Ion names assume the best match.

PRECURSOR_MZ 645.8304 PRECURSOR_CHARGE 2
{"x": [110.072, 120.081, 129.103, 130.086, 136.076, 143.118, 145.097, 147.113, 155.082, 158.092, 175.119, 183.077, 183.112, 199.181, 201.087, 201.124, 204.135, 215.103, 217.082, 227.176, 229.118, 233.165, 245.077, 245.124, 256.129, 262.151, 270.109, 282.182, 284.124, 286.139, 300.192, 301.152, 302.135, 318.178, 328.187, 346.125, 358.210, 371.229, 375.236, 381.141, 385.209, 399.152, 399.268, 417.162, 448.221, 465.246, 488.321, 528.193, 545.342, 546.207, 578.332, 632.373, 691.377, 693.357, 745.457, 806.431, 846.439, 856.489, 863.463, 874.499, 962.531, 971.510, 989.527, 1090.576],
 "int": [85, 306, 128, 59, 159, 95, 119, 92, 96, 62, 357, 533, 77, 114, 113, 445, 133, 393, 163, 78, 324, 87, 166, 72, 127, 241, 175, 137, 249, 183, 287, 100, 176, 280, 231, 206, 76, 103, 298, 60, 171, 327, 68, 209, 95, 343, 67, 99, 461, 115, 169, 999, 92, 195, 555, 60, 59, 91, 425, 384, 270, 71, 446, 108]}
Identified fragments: {"158.092": "y1-NH3", "175.119": "y1", "183.077": "b2-H2O", "183.112": "internal LS-H2O", "199.181": "internal IL-CO", "201.087": "b2", "201.124": "internal LS", "217.082": "internal TD", "227.176": "internal IL", "245.077": "internal DE", "245.124": "y2-NH3", "262.151": "y2", "284.124": "b3-H2O", "302.135": "b3", "346.125": "internal TDE", "358.210": "y3-NH3", "371.229": "internal LSGI", "375.236": "y3", "399.152": "b4-H2O", "417.162": "b4", "488.321": "y4", "528.193": "b5-H2O", "545.342": "y5", "546.207": "b5", "632.373": "y6", "745.457": "y7", "856.489": "y8-H2O", "874.499": "y8", "971.510": "y9-H2O", "989.527": "y9", "1090.576": "y10"}
Best hit: [Acetyl]-SATDELSGILSR
Match probability: 0.99
Alternative assignments: nothing close
Precursor mass error: -0.0 ppm
Backbone bonds with an ion: 10 of 11
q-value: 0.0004
Protein's organism: Spodoptera frugiperda
Neutral mass: 1289.646 Da
Order not shown by the fragments: S1-A2

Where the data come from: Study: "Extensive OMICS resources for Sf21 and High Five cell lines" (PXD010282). The study's record names Spodoptera frugiperda and Trichoplusia ni. Recorded for this sample: strain: Sf21; material: cells; extract: tryptic peptides, high pH reversed-phase prefractionated; method: MaxQuant Andromeda peak list, HCD FTMS. Proteolysis was carried out with trypsin. Where isotope peaks gave a fragment's charge, it was converted to its singly charged m/z.